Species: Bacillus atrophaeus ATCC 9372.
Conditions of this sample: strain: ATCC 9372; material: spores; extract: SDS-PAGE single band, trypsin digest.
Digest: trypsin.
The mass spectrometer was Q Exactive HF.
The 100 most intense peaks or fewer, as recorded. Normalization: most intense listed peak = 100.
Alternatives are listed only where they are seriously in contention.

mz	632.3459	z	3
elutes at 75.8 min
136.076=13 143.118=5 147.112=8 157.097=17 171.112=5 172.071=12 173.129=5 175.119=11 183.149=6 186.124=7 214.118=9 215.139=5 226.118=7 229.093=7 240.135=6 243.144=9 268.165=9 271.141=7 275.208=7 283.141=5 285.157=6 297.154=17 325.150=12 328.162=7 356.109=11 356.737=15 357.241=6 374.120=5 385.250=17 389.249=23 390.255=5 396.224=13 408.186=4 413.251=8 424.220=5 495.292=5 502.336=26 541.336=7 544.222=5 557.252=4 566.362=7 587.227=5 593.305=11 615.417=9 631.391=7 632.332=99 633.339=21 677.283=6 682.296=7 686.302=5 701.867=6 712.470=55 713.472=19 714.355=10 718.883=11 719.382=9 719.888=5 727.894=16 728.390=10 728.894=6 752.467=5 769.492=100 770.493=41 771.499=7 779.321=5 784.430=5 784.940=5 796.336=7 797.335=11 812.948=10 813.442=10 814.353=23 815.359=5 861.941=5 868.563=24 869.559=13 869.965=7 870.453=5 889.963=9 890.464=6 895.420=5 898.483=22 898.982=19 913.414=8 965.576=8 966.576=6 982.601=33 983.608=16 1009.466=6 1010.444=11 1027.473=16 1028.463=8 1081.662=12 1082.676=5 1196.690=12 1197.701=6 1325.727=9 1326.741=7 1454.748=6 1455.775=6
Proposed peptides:
1. VGNGLEEDVNVGPIINKK (confidence 99%)
Mods: none; Calculated monoisotopic mass: 1894.0160 Da; Intensity explained: 71%; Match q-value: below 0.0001; From protein: Aldehyde dehydrogenase (BATR1942_20665, A0ABN3ZJD4); Position in protein: 295-312
Fragment assignments: 143.118 is int GL-CO, 147.112 is y1, 157.097 is b2, 171.112 is int GL, 172.071 is int GN, 186.124 is int VN-CO, 214.118 is int VN, 229.093 is int GNG, 243.144 is a3, 268.165 is int GPI, 271.141 is b3, 275.208 is y2, 285.157 is int NGL, 328.162 is b4, 356.109 is int EED-H2O, 356.737 is y6^2+, 357.241 is y6^2+ M+1, 374.120 is int EED, 385.250 is y7^2+, 389.249 is y3, 390.255 is y3 M+1, 424.220 is b5-NH3, 502.336 is y4, 541.336 is y10^2+, 566.362 is int PIINK, 615.417 is y5, 682.296 is b7-NH3, 712.470 is y6, 713.472 is y6 M+1, 718.883 is y13-H2O^2+, 719.382 is y13-H2O^2+ M+1, 719.888 is y13-H2O^2+ M+2, 727.894 is y13^2+, 728.390 is y13^2+ M+1, 728.894 is y13^2+ M+2, 752.467 is y7-NH3, 769.492 is y7, 770.493 is y7 M+1, 771.499 is y7 M+2, 784.430 is y14^2+, 796.336 is b8-H2O, 797.335 is b8-NH3, 812.948 is y15^2+, 814.353 is b8, 815.359 is b8 M+1, 868.563 is y8, 869.559 is y8 M+1, 869.965 is y16^2+, 889.963 is y17-NH3^2+, 890.464 is y17-NH3^2+ M+1, 895.420 is b9-H2O, 898.483 is y17^2+, 898.982 is y17^2+ M+1, 913.414 is b9, 965.576 is y9-NH3, 966.576 is y9-NH3 M+1, 982.601 is y9, 983.608 is y9 M+1, 1009.466 is b10-H2O, 1010.444 is b10-NH3, 1027.473 is b10, 1081.662 is y10, 1196.690 is y11, 1197.701 is y11 M+1, 1325.727 is y12, 1326.741 is y12 M+1